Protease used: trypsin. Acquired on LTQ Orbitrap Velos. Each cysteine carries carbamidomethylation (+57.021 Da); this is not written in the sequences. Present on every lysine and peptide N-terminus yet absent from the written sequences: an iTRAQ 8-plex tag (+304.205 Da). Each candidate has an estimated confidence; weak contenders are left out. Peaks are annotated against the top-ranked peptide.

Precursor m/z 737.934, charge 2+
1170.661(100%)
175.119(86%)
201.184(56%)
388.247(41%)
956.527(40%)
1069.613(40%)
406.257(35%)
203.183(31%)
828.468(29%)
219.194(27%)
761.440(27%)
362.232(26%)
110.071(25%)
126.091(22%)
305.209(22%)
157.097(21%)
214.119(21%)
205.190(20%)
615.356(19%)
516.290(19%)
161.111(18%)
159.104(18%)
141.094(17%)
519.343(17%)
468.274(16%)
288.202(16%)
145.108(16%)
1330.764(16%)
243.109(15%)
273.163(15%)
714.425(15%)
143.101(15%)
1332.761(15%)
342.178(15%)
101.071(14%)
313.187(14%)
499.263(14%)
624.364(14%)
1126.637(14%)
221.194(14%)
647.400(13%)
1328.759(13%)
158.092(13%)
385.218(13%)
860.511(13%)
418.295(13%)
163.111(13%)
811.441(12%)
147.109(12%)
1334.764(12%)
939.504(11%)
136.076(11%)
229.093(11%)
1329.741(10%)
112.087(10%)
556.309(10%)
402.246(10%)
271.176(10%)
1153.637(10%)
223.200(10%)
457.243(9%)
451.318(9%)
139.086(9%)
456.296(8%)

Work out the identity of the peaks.
y1 +R (175.119); y2 +I (288.202); y3 +N (402.246); y4 +N (516.290); y5 +V (615.356); y6 +V (714.425); y7 +N (828.468); y8 +Q (956.527); y9 +I (1069.613); b1 +T (406.257); b2 +I (519.343); b3 +Q (647.400); b4 +N (761.440); b5 +V (860.511); y1-NH3 (158.092); y2-NH3 (271.176); y3-NH3 (385.218); y4-NH3 (499.263); y7-NH3 (811.441); y8-NH3 (939.504); internal-NV (214.119); internal-NN (229.093); internal-QN (243.109); internal-NVV (313.187); internal-QNV (342.178); imm Q (101.071); imm R-NH3 (112.087)

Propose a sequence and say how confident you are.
{"TIQNVVNNIR": "99%"}